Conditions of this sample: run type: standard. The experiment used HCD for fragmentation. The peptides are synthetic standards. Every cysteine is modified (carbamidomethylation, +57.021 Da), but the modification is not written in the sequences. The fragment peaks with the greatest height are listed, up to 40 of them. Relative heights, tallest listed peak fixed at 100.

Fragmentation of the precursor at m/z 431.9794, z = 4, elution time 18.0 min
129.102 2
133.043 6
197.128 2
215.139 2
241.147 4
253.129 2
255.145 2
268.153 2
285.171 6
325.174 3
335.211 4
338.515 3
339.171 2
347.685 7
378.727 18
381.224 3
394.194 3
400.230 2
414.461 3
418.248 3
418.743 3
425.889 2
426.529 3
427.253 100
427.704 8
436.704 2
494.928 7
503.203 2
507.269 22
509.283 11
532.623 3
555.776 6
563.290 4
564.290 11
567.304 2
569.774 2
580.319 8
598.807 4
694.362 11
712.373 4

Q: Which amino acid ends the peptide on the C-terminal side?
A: Arginine, R.

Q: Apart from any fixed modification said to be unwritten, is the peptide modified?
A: No, nothing to report.

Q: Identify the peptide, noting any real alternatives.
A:
- ELRQANCPSLRPQR [99%]

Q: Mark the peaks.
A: 427.253 = y7^2 | 507.269 = y8^2 | 378.727 = y6^2 | 509.283 = b4-H2O | 694.362 = b6-H2O | 564.290 = y9^2 | 580.319 = b5-H2O | 427.704 = b7-H2O^2 | 347.685 = b6-H2O^2 | 494.928 = y12^3 | 133.043 = immonium C(cam) | 285.171 = y7^3 | 555.776 = y9-NH3^2 | 335.211 = y5^2 | 712.373 = b6 | 381.224 = b3-H2O | 418.248 = y7-H2O^2 | 418.743 = y7-NH3^2 | 532.623 = y13^3 | 338.515 = y8^3 | 255.145 = b4-H2O^2 | 215.139 = a2 | 400.230 = y3 | 436.704 = b7^2